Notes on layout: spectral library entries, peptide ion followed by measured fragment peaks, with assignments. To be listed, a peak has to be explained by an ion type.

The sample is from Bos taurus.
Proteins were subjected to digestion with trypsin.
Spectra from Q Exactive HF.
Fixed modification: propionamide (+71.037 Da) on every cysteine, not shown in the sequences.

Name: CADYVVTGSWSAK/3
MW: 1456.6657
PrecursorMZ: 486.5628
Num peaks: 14
129.102 84 y1-H2O
130.085 19 y1-NH3
136.076 100 Imm-Y
147.113 57 y1
159.091 24 Imm-W
200.139 29 y2-H2O
201.123 51 y2-NH3
218.149 27 y2
361.117 47 b3
524.182 24 b4
623.246 29 b5
635.315 47 y6
736.364 52 y7
934.501 26 y9
Confidence in the match: firm

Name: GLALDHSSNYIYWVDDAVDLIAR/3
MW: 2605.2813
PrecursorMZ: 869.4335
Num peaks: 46
187.070 2 int(DA)
229.128 2 y2-NH3
242.150 4 b3
246.156 15 y2
249.158 3 int(YI-CO)
258.160 10 int(WV-CO)
277.154 2 int(YI)
286.156 4 int(WV)
302.099 2 int(DDA)
322.155 11 int(YW-CO)
330.129 2 int(VDD)
350.150 20 int(YW)
359.240 9 y3
472.325 27 y4
521.238 3 b10-NH3^2
529.751 10 b10^2
586.289 5 b11^2
587.351 25 y5
607.319 4 b6
667.823 4 b12^2
686.421 29 y6
694.350 3 b7
757.457 28 y7
760.863 6 b13^2
781.382 2 b8
872.482 31 y8
877.418 3 b9-H2O
895.429 15 b9
969.492 4 y9-H2O
987.509 100 y9
1030.495 6 a10
1040.488 4 b10-H2O
1058.489 49 b10
1068.559 3 y10-H2O
1086.580 60 y10
1143.573 6 a11
1153.563 3 b11-H2O
1154.554 5 b11-NH3
1171.575 48 b11
1272.660 34 y11
1306.640 4 a12
1316.622 3 b12-H2O
1317.623 3 b12-NH3
1334.638 42 b12
1435.723 24 y12
1520.719 4 b13
Confidence in the match: firm